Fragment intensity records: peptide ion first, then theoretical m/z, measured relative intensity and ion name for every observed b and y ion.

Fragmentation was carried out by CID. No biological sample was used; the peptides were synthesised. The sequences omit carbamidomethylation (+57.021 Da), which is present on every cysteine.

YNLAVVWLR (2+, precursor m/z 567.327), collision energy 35
175.119 (70) y1;
278.114 (639) b2;
288.203 (150) y2;
372.232 (10) y6²⁺;
391.198 (400) b3;
428.774 (50) y7²⁺;
462.235 (350) b4;
474.282 (569) y3;
485.795 (40) y8²⁺;
561.303 (160) b5;
573.351 (999) y4;
660.372 (260) b6;
672.419 (829) y5;
743.456 (859) y6;
846.451 (90) b7;
856.540 (649) y7;
959.535 (90) b8;
970.583 (30) y8

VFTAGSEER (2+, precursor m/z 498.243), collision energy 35
247.144 (290) b2;
304.162 (64) y2;
348.192 (129) b3;
375.175 (97) y7²⁺;
419.229 (97) b4;
448.709 (64) y8²⁺;
520.236 (64) y4;
577.258 (419) y5;
648.295 (258) y6;
749.342 (999) y7

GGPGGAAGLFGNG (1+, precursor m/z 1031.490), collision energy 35
394.172 (50) y4;
397.183 (40) b6;
468.220 (70) b7;
507.256 (120) y5;
525.242 (70) b8;
564.278 (120) y6;
635.315 (270) y7;
638.326 (190) b9;
706.352 (90) y8;
763.373 (50) y9;
785.394 (519) b10;
820.395 (70) y10;
842.416 (250) b11;
917.448 (999) y11;
956.458 (929) b12;
974.469 (80) y12

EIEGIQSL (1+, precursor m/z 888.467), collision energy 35
347.193 (320) y3;
372.177 (30) b3;
429.198 (210) b4;
460.277 (40) y4;
517.298 (150) y5;
542.282 (779) b5;
646.341 (599) y6;
670.341 (809) b6;
757.373 (999) b7;
759.425 (10) y7

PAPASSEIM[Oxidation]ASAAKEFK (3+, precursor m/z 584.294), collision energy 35
169.097 (10) b2;
294.181 (40) y2;
556.294 (30) y10²⁺;
664.332 (10) y12²⁺;
707.848 (50) y13²⁺;
729.351 (60) b15²⁺;
743.366 (30) y14²⁺;
791.893 (999) y15²⁺;
827.411 (50) y16²⁺

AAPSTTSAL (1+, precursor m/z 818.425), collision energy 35
428.214 (10) b5;
492.266 (30) y5;
529.262 (60) b6;
616.294 (130) b7;
676.351 (999) y7;
687.331 (420) b8

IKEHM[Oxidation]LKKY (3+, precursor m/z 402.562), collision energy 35
182.081 (88) y1;
242.186 (88) b2;
310.176 (59) y2;
328.165 (29) b5²⁺;
349.699 (118) y5²⁺;
371.229 (29) b3;
384.707 (500) b6²⁺;
418.228 (147) y6²⁺;
438.271 (29) y3;
448.755 (59) b7²⁺;
482.750 (646) y7²⁺;
508.288 (29) b4;
512.802 (235) b8²⁺;
546.797 (999) y8²⁺;
551.355 (59) y4

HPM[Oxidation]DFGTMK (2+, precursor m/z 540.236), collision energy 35
235.119 (130) b2;
278.153 (20) y2;
379.201 (10) y3;
471.707 (999) y8²⁺;
497.181 (150) b4;
583.291 (260) y5;
698.318 (40) y6;
802.319 (40) b7;
845.353 (110) y7;
933.359 (60) b8;
942.406 (200) y8

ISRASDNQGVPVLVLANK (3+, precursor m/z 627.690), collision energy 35
332.193 (20) y3;
427.279 (410) y8²⁺;
428.262 (140) b4;
436.715 (30) b8²⁺;
445.277 (50) y4;
465.225 (80) b9²⁺;
476.813 (20) y9²⁺;
515.294 (779) b5;
544.345 (50) y5;
563.286 (20) b11²⁺;
569.353 (20) y11²⁺;
612.820 (40) b12²⁺;
657.429 (70) y6;
669.362 (40) b13²⁺;
718.896 (60) b14²⁺;
756.498 (20) y7;
762.923 (10) y15²⁺;
775.438 (40) b15²⁺;
810.957 (20) b16²⁺;
853.551 (999) y8;
867.979 (20) b17²⁺;
872.422 (20) b8;
929.444 (40) b9;
1009.640 (40) y10;
1028.512 (230) b10

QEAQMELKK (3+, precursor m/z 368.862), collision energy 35
147.113 (182) y1;
258.108 (91) b2;
259.171 (151) y4²⁺;
275.208 (121) y2;
329.146 (121) b3;
388.292 (999) y3;
424.239 (969) y7²⁺;
457.204 (61) b4;
479.737 (363) b8²⁺;
488.760 (121) y8²⁺;
517.334 (605) y4;
648.375 (212) y5

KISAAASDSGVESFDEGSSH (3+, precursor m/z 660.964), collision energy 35
242.186 (10) b2;
243.109 (60) y2;
258.606 (10) y5²⁺;
315.184 (10) b7²⁺;
316.120 (10) y6²⁺;
329.218 (30) b3;
330.141 (100) y3;
372.698 (30) b8²⁺;
387.162 (350) y4;
389.654 (50) y7²⁺;
400.255 (50) b4;
416.214 (40) b9²⁺;
433.170 (210) y8²⁺;
444.725 (50) b10²⁺;
471.293 (200) b5;
494.259 (230) b11²⁺;
497.691 (180) y9²⁺;
516.205 (250) y5;
542.330 (190) b6;
547.225 (120) y10²⁺;
558.780 (390) b12²⁺;
575.736 (130) y11²⁺;
602.296 (529) b13²⁺;
619.252 (140) y12²⁺;
629.362 (170) b7;
631.232 (999) y6;
675.830 (220) b14²⁺;
676.766 (80) y13²⁺;
720.281 (130) y14²⁺;
733.344 (470) b15²⁺;
744.389 (120) b8;
755.800 (50) y15²⁺;
778.300 (569) y7;
791.319 (100) y16²⁺;
797.865 (490) b16²⁺;
826.837 (310) y17²⁺;
831.421 (100) b9;
865.332 (809) y8;
869.892 (250) b18²⁺;
888.442 (330) b10;
913.408 (80) b19²⁺;
926.895 (100) y19²⁺;
987.511 (380) b11;
994.375 (599) y9;
1093.443 (30) y10;
1116.553 (150) b12;
1150.465 (20) y11;
1203.585 (40) b13;
1237.497 (20) y12

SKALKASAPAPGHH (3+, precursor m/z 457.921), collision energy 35
156.077 (132) y1;
216.134 (144) b2;
224.109 (120) y4²⁺;
287.171 (24) b3;
293.136 (24) y2;
300.197 (24) b6²⁺;
308.154 (518) y6²⁺;
343.713 (60) b7²⁺;
350.157 (24) y3;
379.232 (60) b8²⁺;
387.188 (48) y8²⁺;
400.255 (193) b4;
422.707 (72) y9²⁺;
427.758 (144) b9²⁺;
447.210 (578) y4;
463.277 (36) b10²⁺;
486.754 (72) y10²⁺;
511.803 (36) b11²⁺;
518.247 (120) y5;
528.350 (84) b5;
543.296 (156) y11²⁺;
578.815 (999) y12²⁺;
599.388 (84) b6;
608.844 (433) b13²⁺;
615.300 (373) y6;
686.420 (60) b7;
757.457 (289) b8;
773.369 (24) y8;
844.406 (24) y9;
925.547 (60) b10

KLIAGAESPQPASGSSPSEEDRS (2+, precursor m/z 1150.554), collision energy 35
355.270 (20) b3;
377.178 (30) y3;
426.307 (60) b4;
483.329 (30) b5;
506.221 (50) y4;
554.366 (80) b6;
635.263 (30) y5;
683.409 (210) b7;
697.867 (10) b15²⁺;
722.295 (30) y6;
765.837 (10) y15²⁺;
770.441 (300) b8;
809.353 (20) y16²⁺;
819.348 (410) y7;
867.493 (30) b9;
906.380 (170) y8;
937.904 (10) y19²⁺;
962.468 (10) b20²⁺;
973.422 (40) y20²⁺;
993.412 (80) y9;
995.552 (440) b10;
1029.964 (30) y21²⁺;
1050.433 (260) y10;
1086.506 (230) y22²⁺;
1092.605 (20) b11;
1098.032 (210) b22²⁺;
1137.465 (170) y11;
1163.642 (80) b12;
1208.503 (40) y12;
1250.674 (110) b13;
1305.555 (999) y13;
1307.695 (90) b14;
1394.727 (80) b15;
1433.614 (40) y14;
1481.759 (170) b16;
1530.667 (809) y15;
1578.812 (10) b17;
1617.699 (480) y16;
1665.844 (20) b18;
1746.741 (130) y17;
1794.887 (40) b19;
1817.778 (60) y18;
1874.800 (190) y19;
1923.929 (40) b20;
1945.837 (150) y20